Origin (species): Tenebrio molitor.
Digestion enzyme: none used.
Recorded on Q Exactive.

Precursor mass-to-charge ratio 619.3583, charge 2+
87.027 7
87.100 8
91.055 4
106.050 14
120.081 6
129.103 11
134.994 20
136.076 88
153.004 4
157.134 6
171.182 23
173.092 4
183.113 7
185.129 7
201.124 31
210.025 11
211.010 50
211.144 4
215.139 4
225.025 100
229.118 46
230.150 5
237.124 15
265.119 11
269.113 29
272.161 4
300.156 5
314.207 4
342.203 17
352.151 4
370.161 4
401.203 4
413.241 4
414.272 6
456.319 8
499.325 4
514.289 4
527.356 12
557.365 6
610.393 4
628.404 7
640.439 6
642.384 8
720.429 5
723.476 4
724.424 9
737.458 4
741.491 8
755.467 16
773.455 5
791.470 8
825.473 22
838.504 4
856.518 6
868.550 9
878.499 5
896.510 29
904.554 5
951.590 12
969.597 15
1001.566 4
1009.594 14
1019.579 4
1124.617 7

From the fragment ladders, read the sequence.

The neutral mass calculated from the precursor m/z 619.3583 and charge 2+ is 1236.702 Da.

Beginning at water plus a proton (19.018), read the y ions from the C-terminus:
y1 106.050: +87.032 = S
y2 269.113: +163.063 = Y
y3 370.161: +101.048 = T
y(n) 724.424: +354.263 = a gap of unknown composition
y(n) 825.473: +101.049 = T
y(n) 896.510: +71.037 = A
y(n) 1009.594: +113.084 = L/I
y(n) 1124.617: +115.023 = D
Going from the last y ion to the whole peptide (MH+): 113.09 = L/I

b series read N-terminus first; origin at a proton (1.007):
b2 229.118: +228.111 = a gap, perhaps D + L/I, or E + V, or M + P
b3 342.203: +113.085 = L/I
b4 413.241: +71.038 = A
b5 514.289: +101.048 = T
b6 642.384: +128.095 = K
b7 755.467: +113.083 = L/I
b8 868.550: +113.083 = L/I
b9 969.597: +101.047 = T
Mass difference, last b ion to MH+ minus H2O: 250.10 = a gap, perhaps S + Y

For the matched peptide, IDIATKILTYS, the calculated mass is 1236.697 Da. Caveat: nothing in these steps tells L from I.

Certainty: 99%
Assigned peaks: 106.050: y1 | 136.076: Y immonium | 157.134: internal IA-CO | 173.092: internal AT | 185.129: internal IA | 201.124: a2 | 215.139: internal LT | 229.118: b2 | 230.150: internal TK | 237.124: internal TY-CO | 265.119: internal TY | 269.113: y2 | 300.156: internal DIA | 314.207: a3 | 342.203: b3 | 352.151: y3-H2O | 370.161: y3 | 401.203: internal DIAT | 413.241: b4 | 414.272: internal IATK | 456.319: internal TKIL | 514.289: b5 | 642.384: b6 | 724.424: y6 | 737.458: b7-H2O | 755.467: b7 | 825.473: y7 | 868.550: b8 | 878.499: y8-H2O | 896.510: y8 | 951.590: b9-H2O | 969.597: b9 | 1009.594: y9 | 1124.617: y10